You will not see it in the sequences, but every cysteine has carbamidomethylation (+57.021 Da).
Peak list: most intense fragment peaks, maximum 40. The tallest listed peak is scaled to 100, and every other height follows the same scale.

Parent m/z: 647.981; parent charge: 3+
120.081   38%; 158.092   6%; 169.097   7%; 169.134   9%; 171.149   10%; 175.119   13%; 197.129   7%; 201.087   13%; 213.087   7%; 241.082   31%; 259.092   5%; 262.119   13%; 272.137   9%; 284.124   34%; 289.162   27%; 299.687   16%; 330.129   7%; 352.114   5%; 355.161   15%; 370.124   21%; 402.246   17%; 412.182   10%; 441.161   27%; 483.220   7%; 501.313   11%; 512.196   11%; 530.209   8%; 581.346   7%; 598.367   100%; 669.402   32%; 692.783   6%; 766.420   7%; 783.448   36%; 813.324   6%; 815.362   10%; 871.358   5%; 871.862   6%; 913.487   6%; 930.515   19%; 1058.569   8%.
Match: EEEAAPADAGAFNAPVINR
Confidence in the match: confident, 99%
Matched peaks:
120.081	imm(F)
158.092	y1-NH3
169.097	int(AP)
169.134	int(PV-CO)
175.119	y1
197.129	int(PV)
201.087	int(EA)
241.082	b2-H2O
259.092	b2
262.119	int(FN)
272.137	y2-NH3
284.124	int(PAD)
289.162	y2
299.687	y5²⁺
330.129	int(EEA)
355.161	int(APAD)
370.124	b3-H2O
402.246	y3
412.182	int(PADAG)
441.161	b4-H2O
483.220	int(PADAGA)
501.313	y4
512.196	b5-H2O
530.209	b5
581.346	y5-NH3
598.367	y5
669.402	y6
766.420	y7-NH3
783.448	y7
813.324	b8
913.487	y8-NH3
930.515	y8
1058.569	y10

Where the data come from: Species of origin: Homo sapiens. Precursor fragmentation: HCD.